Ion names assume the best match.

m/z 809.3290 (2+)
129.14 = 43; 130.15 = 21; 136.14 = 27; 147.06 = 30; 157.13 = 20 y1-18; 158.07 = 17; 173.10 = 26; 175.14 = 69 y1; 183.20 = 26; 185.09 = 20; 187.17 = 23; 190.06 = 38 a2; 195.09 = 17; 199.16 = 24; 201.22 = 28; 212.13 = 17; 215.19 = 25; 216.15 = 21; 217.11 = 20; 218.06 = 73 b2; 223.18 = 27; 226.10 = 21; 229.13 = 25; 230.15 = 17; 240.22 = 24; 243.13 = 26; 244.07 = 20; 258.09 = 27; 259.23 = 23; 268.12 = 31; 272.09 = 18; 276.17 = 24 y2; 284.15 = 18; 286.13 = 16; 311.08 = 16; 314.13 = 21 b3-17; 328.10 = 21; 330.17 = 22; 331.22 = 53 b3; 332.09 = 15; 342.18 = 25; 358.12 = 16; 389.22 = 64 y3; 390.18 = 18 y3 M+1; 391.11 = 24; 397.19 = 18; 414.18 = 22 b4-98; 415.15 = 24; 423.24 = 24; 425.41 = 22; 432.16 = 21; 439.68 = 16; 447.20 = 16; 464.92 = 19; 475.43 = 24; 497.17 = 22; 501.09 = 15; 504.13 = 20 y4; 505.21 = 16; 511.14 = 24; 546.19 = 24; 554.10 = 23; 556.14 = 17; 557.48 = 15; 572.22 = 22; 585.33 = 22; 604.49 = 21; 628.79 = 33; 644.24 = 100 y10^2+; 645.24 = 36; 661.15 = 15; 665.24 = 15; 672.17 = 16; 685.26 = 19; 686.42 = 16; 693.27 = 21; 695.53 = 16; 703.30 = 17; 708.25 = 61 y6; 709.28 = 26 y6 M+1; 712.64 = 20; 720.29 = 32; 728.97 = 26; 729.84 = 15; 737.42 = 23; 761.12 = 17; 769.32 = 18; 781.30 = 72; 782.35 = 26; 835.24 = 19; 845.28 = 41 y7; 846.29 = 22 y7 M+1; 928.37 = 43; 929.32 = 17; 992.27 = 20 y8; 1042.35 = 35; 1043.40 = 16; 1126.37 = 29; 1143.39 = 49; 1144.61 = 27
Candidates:
  NCLT(+79.97)NFHGM(+15.99)DLTR [0.99]
Modifications: phosphorylation on T4 and oxidation on M9
Protein match: Small ribosomal subunit protein eS1 (Rps3a, P97351)
Taxon: Mus musculus
Residues whose order the peaks leave open: N1-C2, T4-N5, G8-M9

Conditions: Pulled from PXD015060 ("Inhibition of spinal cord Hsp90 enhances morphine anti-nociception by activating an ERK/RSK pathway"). Derived from Mus musculus. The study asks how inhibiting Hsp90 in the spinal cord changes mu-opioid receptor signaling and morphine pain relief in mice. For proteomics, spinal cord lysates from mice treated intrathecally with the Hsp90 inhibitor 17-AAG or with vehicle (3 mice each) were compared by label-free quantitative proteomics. The sample: material: spinal cord lysate; extract: SDS-PAGE gel slice, in-gel trypsin digest. Source instrument: Orbitrap Fusion Lumos. Fragment m/z values are accurate only to about 0.5.